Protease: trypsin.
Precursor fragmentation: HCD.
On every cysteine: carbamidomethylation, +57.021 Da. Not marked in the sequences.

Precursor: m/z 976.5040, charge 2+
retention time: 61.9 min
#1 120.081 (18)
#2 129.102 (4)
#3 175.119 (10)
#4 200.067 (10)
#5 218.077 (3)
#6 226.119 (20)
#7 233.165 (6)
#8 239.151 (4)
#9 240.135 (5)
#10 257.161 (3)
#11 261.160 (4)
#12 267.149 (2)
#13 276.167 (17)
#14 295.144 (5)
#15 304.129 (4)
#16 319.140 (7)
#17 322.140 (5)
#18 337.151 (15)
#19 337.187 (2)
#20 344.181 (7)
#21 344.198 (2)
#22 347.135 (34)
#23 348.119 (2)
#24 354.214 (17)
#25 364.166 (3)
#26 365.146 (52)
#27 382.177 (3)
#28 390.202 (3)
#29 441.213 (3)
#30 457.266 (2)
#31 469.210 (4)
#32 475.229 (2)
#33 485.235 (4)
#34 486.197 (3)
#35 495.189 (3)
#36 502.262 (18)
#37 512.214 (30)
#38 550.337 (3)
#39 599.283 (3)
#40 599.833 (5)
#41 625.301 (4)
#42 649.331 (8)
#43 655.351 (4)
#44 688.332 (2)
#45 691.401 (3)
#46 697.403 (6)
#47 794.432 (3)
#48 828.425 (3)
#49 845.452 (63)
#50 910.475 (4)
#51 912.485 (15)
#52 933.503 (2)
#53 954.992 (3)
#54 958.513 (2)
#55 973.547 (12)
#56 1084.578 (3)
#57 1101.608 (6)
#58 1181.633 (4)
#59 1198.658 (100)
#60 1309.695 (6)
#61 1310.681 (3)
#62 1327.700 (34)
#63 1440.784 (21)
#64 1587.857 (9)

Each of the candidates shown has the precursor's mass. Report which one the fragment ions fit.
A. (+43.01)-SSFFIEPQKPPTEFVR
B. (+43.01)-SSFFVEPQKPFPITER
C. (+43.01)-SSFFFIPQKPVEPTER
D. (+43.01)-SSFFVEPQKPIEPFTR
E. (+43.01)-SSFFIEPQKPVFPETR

E

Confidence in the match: very high, 99%
Explained peaks: 120.081: imm(F), 175.119: y1, 200.067: b2-H2O, 218.077: b2, 226.119: internal PQ, 233.165: internal FI-CO, 257.161: internal QK, 261.160: internal FI, 267.149: internal FF-CO, 276.167: y2, 295.144: internal FF, 337.151: a3, 344.198: internal PVF, 347.135: b3-H2O, 354.214: internal PQK, 364.166: internal SFF-H2O, 365.146: b3, 382.177: internal SFF, 390.202: internal FIE, 485.235: y4-NH3, 502.262: y4, 512.214: b4, 550.337: internal PQKPV, 599.833: y10^2+, 625.301: b5, 649.331: y5, 655.351: y11-H2O^2+, 697.403: internal PQKPVF, 794.432: y13^2+, 828.425: y7-NH3, 845.452: y7, 973.547: y8, 1084.578: y9-NH3, 1101.608: y9, 1181.633: y10-NH3, 1198.658: y10, 1309.695: y11-H2O, 1310.681: y11-NH3, 1327.700: y11, 1440.784: y12, 1587.857: y13